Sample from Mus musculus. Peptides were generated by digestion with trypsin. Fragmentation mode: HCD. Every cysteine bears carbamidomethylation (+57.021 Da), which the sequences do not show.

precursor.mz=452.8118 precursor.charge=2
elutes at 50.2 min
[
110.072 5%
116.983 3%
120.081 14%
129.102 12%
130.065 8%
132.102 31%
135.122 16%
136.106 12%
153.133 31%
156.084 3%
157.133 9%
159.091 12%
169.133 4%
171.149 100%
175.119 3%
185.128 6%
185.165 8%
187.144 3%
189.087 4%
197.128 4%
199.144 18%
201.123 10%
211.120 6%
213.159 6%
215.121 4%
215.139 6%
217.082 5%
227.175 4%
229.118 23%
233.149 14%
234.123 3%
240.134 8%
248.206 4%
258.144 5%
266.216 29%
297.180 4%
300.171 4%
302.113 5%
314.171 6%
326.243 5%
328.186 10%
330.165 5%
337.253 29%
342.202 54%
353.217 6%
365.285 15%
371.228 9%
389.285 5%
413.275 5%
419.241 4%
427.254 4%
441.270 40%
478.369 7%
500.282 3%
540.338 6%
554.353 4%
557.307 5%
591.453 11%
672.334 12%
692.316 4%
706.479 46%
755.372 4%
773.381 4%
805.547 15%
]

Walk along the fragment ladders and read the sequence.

Neutral precursor mass: 903.609 Da, from m/z 452.8118 at charge 2+.

y ladder from the C-terminus, baseline water + proton = 19.018:
y1 153.133: +134.115 = K(+6.02)
y2 266.216: +113.083 = L/I
y3 365.285: +99.069 = V
y4 478.369: +113.084 = L/I
y5 591.453: +113.084 = L/I
y6 706.479: +115.026 = D
y7 805.547: +99.068 = V
Taking the last y ion from MH+ leaves 99.07 = V

For the b series, read from the N-terminus and start from a proton (1.007):
b2 199.144: +198.137 = perhaps V + V
b3 314.171: +115.027 = D
b4 427.254: +113.083 = L/I
b5 540.338: +113.084 = L/I
Step from the last b ion to MH+ less water: 346.27 = an unresolved gap

The spectrum is assigned to VVDLLVIK(+6), calculated mass 903.610 Da. Telling L from I takes more than these masses.

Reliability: 0.99
Ion assignments: y1-H2O at 135.122, y1-NH3 at 136.106, y1 at 153.133, a2 at 171.149, b2 at 199.144, y2-H2O at 248.206, y2 at 266.216, b3 at 314.171, internal-LLV at 326.243, internal-VDL at 328.186, internal-DLL at 342.202, y3 at 365.285, b4 at 427.254, internal-VDLL at 441.270, y4 at 478.369, b5 at 540.338, y5 at 591.453, y6 at 706.479, y7 at 805.547